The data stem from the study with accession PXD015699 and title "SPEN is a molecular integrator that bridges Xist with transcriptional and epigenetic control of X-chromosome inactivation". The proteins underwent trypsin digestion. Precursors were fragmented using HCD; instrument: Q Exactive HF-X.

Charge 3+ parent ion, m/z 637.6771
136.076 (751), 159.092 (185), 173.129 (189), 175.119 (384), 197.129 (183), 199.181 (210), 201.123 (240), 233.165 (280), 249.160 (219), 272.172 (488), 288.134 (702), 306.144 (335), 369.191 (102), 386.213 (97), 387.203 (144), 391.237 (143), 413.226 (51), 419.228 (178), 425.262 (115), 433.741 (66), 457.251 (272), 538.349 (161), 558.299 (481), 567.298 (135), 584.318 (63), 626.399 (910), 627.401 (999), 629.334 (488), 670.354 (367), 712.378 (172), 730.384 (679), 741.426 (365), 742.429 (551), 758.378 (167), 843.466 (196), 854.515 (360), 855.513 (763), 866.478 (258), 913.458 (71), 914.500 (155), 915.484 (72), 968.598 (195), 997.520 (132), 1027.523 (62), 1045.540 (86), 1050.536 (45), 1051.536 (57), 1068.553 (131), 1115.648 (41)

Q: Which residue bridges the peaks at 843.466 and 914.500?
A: The gap comes to 71.034. The residue that fits is alanine (A), residue mass 71.037.

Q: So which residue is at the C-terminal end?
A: Residue: arginine (R).

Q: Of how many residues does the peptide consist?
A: Length: 18 residues.

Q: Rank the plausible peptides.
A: (-17.03)-QKFPSVPVMALTATANPR
How sure: 99%
Other candidates: none in contention

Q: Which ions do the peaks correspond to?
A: {"y1": 175.12, "y2": 272.17, "y3": 386.21, "y4": 457.25, "y5": 558.30, "y6": 629.33, "y7": 730.38, "y8": 843.47, "y9": 914.50, "y10": 1045.54, "b3": 387.20, "b6": 670.35, "b8": 866.48, "b8^2": 433.74, "b9": 997.52, "b10": 1068.55, "y7-18": 712.38, "y8-18^2": 413.23, "y10-18": 1027.52, "b3-18": 369.19, "b10-18": 1050.54, "b10-17": 1051.54}